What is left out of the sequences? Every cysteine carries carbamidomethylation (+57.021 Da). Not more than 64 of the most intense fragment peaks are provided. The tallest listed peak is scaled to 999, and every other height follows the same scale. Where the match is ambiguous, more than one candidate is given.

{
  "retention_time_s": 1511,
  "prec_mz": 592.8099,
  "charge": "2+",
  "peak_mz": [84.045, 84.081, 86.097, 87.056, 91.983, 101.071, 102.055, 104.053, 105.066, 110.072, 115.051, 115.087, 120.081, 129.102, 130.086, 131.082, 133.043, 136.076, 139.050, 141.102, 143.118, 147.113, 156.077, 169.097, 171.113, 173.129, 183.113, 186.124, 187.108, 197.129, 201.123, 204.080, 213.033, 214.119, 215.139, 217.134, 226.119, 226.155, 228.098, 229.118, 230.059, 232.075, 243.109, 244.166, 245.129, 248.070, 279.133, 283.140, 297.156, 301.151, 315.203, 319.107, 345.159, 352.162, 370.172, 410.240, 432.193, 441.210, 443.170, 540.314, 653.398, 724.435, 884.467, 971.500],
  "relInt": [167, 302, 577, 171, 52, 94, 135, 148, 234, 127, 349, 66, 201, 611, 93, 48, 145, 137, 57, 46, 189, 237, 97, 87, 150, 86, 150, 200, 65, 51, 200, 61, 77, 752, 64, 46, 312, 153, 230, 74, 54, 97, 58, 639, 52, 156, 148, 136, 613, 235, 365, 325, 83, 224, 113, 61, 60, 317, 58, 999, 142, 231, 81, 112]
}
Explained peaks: y1 +K (147.113) | y2 +P (244.166) | y3 +A (315.203) | y5 +PQ (540.314) | y6 +L (653.398) | y7 +A (724.435) | y8 +C (884.467) | y9 +S (971.500) | b1 +[Carbamyl]-A (115.051) | b2 +V (214.119) | b3 +S (301.151) | y1-H2O (129.102) | y1-NH3 (130.086) | y2-H2O (226.155) | b3-H2O (283.140) | b4-H2O (443.170) | a1 (87.056) | a2 (186.124) | internal AP-CO (141.102) | internal AP (169.097) | internal VS (187.108) | internal CA-CO (204.080) | internal PQ (226.119) | internal SC-H2O (230.059) | internal CA (232.075) | internal SC (248.070) | internal PQA (297.156) | internal SCA (319.107) | internal CAL (345.159) | internal ALPQ (410.240) | internal SCAL (432.193) | Imm-Q-NH3 (84.045) | Imm-K-NH3 (84.081) | Imm-L/I (86.097) | Imm-Q (101.071) | Imm-C(cam) (133.043)
Matches:
1) [Carbamyl]-AVSCALPQAPK | 0.90
Modifications: carbamylation on the N-terminus
Calculated monoisotopic mass: 1183.6019 Da
Share of listed intensity explained: 72%
Cleavages seen: 9 of 10

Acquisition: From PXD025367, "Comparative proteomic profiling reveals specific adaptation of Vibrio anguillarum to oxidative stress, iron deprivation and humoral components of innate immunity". The sample: organism: Vibrio anguillarum. Enzymatic digestion was performed using trypsin. Fragmentation: HCD; instrument: Q Exactive.